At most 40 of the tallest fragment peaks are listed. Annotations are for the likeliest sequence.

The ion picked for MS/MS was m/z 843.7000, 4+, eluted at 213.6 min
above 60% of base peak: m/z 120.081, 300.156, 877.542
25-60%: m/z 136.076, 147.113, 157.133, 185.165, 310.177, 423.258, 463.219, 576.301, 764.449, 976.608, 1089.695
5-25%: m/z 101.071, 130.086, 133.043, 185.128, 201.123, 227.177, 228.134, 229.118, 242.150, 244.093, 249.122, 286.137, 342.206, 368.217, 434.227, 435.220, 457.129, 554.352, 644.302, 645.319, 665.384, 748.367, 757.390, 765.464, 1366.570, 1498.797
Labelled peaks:
101.071 → Imm-Q
120.081 → Imm-F
130.086 → y1-NH3
133.043 → Imm-C(cam)
136.076 → Imm-Y
147.113 → y1
157.133 → a2
185.128 → b2
201.123 → internal-LS
227.177 → internal-IL
228.134 → internal-QV
229.118 → internal-LD
242.150 → internal-LQ
244.093 → internal-DQ
249.122 → internal-TF
286.137 → internal-GDI
300.156 → b3
310.177 → y2
423.258 → y3
463.219 → b4
576.301 → b5
645.319 → b6-H2O
665.384 → y5
764.449 → y6
877.542 → y7
976.608 → y8
1089.695 → y9
ID: ALDYLSTC(cam)IDQVQTFGDILQLVIVELIYK at M+1 (0.70); else ALDYLSTC(cam)IDQVQ(deam)TFGDILQLVIVELIYK (0.05); else ALDYLSTC(cam)IDQ(deam)VQTFGDILQLVIVELIYK (0.05)
Organism: Homo sapiens | Precursor neutral mass: 3370.771 Da (M+1 peak)

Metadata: organism=Homo sapiens. Sample details: material: prostate tissue, FFPE radical prostatectomy; method: Super-SILAC spike-in standard, Q Exactive; extract: whole cell protein extract, FASP digest, SAX fractionation. The protease used was trypsin. Ion dissociation was performed by HCD.